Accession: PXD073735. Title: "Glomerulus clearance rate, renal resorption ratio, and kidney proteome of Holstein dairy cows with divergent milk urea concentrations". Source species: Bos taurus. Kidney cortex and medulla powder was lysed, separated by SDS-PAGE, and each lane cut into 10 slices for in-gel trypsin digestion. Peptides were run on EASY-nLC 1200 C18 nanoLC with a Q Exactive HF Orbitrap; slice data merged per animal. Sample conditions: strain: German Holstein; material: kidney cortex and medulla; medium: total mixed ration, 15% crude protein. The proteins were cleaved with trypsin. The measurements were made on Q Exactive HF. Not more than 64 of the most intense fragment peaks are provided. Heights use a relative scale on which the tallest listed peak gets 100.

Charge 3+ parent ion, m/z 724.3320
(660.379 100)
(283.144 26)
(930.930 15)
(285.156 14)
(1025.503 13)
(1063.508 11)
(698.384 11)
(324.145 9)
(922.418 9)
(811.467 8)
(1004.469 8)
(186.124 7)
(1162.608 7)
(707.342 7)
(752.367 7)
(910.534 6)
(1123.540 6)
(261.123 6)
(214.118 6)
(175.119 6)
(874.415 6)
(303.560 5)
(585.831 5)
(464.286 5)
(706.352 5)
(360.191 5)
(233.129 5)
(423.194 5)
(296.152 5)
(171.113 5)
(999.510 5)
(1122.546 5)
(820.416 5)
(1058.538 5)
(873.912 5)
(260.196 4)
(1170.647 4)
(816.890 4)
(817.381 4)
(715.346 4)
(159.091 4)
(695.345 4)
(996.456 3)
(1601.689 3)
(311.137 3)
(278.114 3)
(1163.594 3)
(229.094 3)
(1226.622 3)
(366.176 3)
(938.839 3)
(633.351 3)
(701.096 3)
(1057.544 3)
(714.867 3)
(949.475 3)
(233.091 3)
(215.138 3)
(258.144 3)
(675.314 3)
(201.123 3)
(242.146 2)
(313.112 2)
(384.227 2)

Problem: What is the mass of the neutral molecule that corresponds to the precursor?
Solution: From (m/z − 1.00728) × 3 we get 2169.974 Da.

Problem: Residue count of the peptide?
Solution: 17 residues in total.

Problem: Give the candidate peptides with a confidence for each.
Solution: YFNNENYEAQRYDGFLK, probability 0.99

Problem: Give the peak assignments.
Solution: y2 = 260.196 | y4 = 464.286 | y10 = 1226.622 | y11++ = 695.345 | y12++ = 752.367 | y13++ = 816.890 | y14++ = 873.912 | y15++ = 930.930 | y16++ = 1004.469 | b2 = 311.137 | y15-NH3++ = 922.418 | a2 = 283.144 | y14++ M+1 = 874.415
Probable second peptide in the scan: GLNVDQLNM[Oxidation]LGEK (2+, m/z 723.86): b2 = 171.113 | b3 = 285.156 | b4 = 384.227 | y6 = 707.342 | y9 = 1063.508